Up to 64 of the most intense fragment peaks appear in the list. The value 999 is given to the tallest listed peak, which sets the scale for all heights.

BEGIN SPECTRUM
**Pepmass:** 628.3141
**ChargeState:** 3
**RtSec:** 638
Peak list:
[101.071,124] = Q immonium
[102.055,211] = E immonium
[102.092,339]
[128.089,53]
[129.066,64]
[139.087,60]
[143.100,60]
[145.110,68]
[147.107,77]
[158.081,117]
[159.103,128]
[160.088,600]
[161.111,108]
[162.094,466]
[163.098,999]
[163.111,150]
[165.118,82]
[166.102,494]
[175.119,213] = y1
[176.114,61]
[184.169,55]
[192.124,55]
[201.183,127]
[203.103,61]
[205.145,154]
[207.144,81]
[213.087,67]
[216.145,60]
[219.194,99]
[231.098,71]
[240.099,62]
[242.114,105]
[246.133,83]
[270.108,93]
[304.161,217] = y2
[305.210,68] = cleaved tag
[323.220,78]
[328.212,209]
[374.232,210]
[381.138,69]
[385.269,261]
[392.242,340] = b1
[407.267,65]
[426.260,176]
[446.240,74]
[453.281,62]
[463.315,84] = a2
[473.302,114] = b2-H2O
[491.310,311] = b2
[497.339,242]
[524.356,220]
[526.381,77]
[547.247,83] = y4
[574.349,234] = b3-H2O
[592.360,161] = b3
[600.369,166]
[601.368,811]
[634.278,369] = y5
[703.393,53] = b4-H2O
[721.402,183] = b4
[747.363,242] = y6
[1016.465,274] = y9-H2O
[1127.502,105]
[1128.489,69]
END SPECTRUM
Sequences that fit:
- [iTRAQ8plex]-SVTEQGTELSNEER (0.99)
Elemental formula: C69[13C]7H127N22[15N]O32; Share of listed intensity explained: 29%; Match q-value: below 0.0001; Source protein: Tyrosine 3-monooxygenase/tryptophan 5-monooxygenase activation protein beta (A0A3Q1EXP1); Residues: 28-41; Species: Acanthochromis polyacanthus; Observed mass: 1881.920 Da

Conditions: The sample originates from Acanthochromis polyacanthus. Experimental condition: material: whole brain; time: juvenile, 5 weeks old; extract: protein, tryptic peptides, SCX fractionated; mixed channels: control and elevated CO2 (short-term, long-term, inter-generational) for sensitive and tolerant parental phenotypes. Enzyme: trypsin. Spectra were acquired on Q Exactive HF.